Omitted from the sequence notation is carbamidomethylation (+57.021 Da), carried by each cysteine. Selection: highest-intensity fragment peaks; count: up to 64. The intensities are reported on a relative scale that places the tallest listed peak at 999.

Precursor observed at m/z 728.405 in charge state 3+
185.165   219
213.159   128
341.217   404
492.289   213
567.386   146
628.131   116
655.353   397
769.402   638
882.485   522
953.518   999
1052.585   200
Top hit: VLQLINDYTAVALNYGIFR
Estimated confidence: 0.90
PTMs: none; Chemical formula: C102H159N25O28; Monoisotopic mass: 2182.1786 Da; Backbone bonds with an ion: 9 of 18
Ions assigned: a2 (185.165), b2 (213.159), b3 (341.217), y4 (492.289), b5 (567.386), y5 (655.353), y6 (769.402), y7 (882.485), y8 (953.518), y9 (1052.585)

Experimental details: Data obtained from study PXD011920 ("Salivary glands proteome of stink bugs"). Conditions of this sample: material: salivary glands (mature females); extract: soluble protein, trypsin digest. Protein cleavage by trypsin. These spectra were measured on Q Exactive Plus.